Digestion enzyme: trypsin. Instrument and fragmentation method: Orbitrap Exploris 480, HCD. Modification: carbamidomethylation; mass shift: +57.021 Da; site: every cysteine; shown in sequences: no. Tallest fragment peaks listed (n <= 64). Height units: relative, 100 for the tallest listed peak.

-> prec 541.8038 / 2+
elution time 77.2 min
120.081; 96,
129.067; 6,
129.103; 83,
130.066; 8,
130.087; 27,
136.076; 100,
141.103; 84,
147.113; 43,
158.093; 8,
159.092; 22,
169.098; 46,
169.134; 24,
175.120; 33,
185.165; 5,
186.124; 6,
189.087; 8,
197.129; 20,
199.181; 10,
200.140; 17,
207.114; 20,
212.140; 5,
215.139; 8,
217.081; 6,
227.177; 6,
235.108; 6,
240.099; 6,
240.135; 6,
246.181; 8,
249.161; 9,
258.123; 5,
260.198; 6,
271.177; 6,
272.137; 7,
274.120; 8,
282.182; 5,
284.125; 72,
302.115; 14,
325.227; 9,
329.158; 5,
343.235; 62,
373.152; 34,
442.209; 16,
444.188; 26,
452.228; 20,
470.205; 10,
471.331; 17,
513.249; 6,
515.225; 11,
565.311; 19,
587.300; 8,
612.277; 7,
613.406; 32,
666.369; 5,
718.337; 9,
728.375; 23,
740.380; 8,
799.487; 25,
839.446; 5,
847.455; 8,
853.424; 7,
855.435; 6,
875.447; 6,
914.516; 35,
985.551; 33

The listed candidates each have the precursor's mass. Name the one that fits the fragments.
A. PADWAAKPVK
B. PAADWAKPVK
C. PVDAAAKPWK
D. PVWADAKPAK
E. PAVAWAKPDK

Candidate A, PADWAAKPVK. Compare the matched b and y ions: 13 for A, 10 for B, 3 for C, 3 for D and 4 for E.

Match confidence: almost certain
Explained peaks: y1-H2O at 129.103 | y1-NH3 at 130.087 | a2 at 141.103 | y1 at 147.113 | imm W at 159.092 | b2 at 169.098 | int(PV-CO) at 169.134 | int(PV) at 197.129 | int(AK) at 200.140 | y2 at 246.181 | int(WA) at 258.123 | int(AAK) at 271.177 | int(DW-CO) at 274.120 | b3 at 284.125 | int(DW) at 302.115 | y3-H2O at 325.227 | y3 at 343.235 | int(ADW) at 373.152 | a4 at 442.209 | int(ADWA) at 444.188 | b4 at 470.205 | y4 at 471.331 | b6 at 612.277 | y6 at 613.406 | b7 at 740.380 | y7 at 799.487 | y8 at 914.516 | y9 at 985.551